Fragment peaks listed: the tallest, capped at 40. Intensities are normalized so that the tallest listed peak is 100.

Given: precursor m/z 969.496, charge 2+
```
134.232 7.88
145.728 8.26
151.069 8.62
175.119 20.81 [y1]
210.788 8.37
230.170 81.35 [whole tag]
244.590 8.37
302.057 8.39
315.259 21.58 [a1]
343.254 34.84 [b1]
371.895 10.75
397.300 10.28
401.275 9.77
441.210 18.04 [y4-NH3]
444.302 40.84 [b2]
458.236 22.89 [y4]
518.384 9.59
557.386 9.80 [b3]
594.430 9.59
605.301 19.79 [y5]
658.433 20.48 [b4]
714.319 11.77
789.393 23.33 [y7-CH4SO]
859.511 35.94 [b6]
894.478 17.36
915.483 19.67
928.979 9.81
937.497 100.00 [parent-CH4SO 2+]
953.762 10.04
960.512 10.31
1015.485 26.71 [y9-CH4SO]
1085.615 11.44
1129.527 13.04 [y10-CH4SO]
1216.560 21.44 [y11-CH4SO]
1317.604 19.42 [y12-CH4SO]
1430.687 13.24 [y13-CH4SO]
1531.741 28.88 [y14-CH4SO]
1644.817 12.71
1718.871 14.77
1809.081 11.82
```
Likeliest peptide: (tmt)-LTITSNPEM(ox)TFPGER
P(correct): 99%
Modifications: a TMT 6/10/11-plex tag on the N-terminus and oxidation on M9; Bonds covered: 8 of 14; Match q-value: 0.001; Residues whose order the peaks leave open: S5-N6, P7-T10, P12-E14

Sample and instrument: Derived from Canis lupus familiaris. Recorded for this sample: strain: MDCK-II. The protease here was trypsin. Note that the instrument was Orbitrap Fusion Lumos.